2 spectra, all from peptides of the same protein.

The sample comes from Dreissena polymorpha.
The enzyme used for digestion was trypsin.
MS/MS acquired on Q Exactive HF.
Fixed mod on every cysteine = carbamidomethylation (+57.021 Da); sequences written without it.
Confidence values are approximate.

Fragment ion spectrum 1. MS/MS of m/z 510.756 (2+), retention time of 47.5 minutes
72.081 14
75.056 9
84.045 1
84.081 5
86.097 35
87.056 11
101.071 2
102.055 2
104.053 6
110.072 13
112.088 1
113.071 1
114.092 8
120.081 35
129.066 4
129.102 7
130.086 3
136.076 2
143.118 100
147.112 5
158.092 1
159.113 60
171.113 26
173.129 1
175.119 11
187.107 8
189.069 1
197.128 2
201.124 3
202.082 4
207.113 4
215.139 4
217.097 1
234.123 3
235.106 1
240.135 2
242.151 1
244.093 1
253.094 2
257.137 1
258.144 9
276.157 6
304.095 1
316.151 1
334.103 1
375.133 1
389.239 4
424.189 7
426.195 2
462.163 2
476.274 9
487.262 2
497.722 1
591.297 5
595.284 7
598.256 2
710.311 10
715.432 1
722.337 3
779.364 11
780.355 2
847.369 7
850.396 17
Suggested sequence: GIAGMDSLEK - almost certain, 99%
Assignments:
* 84.045 = imm E-H2O
* 84.081 = imm K-NH3
* 86.097 = imm L/I
* 101.071 = internal AG-CO
* 102.055 = imm E
* 104.053 = imm M
* 129.066 = internal AG
* 129.102 = y_1-H2O
* 130.086 = y_1-NH3
* 143.118 = a_2
* 147.112 = y_1
* 171.113 = b_2
* 173.129 = internal SL-CO
* 189.069 = internal GM
* 201.124 = internal SL
* 242.151 = b_3
* 258.144 = y_2-H2O
* 276.157 = y_2
* 304.095 = internal GMD
* 316.151 = internal DSL
* 375.133 = internal AGMD
* 389.239 = y_3
* 476.274 = y_4
* 591.297 = y_5
* 722.337 = y_6
* 779.364 = y_7
* 850.396 = y_8

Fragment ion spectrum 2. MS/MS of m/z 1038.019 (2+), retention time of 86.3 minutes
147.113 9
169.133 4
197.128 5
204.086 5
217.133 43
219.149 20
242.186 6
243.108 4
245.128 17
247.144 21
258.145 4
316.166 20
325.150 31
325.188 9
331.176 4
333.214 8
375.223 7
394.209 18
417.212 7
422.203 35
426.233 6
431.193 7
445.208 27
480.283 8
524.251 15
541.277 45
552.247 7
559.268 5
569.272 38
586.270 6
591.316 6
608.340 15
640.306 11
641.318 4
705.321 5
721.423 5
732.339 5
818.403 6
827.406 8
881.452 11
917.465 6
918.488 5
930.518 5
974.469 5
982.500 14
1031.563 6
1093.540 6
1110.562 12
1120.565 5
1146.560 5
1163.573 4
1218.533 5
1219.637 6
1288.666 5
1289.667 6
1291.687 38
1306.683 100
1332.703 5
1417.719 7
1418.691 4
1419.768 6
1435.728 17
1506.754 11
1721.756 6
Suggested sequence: (pyro)-QVNPFAEPVQTCIQFSVK - almost certain, 99%
Assignments:
* 147.113 = y_1
* 169.133 = internal PV-CO
* 197.128 = internal PV
* 217.133 = internal PF-CO
* 245.128 = internal PF
* 316.166 = internal PFA
* 325.150 = b_3
* 325.188 = internal PVQ
* 333.214 = y_3
* 394.209 = a_4
* 422.203 = b_4
* 426.233 = internal PVQT
* 445.208 = internal PFAE
* 480.283 = y_4
* 541.277 = a_5
* 552.247 = b_5-NH3
* 569.272 = b_5
* 591.316 = y_5-NH3
* 608.340 = y_5
* 640.306 = b_6
* 721.423 = y_6
* 881.452 = y_7
* 982.500 = y_8
* 1093.540 = b_10
* 1110.562 = y_9
* 1288.666 = y_11-H2O
* 1289.667 = y_11-NH3
* 1306.683 = y_11
* 1417.719 = y_12-H2O
* 1418.691 = y_12-NH3
* 1435.728 = y_12
* 1506.754 = y_13

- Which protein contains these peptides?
  NTR domain-containing protein (DPMN_187031, A0A9D4DN93).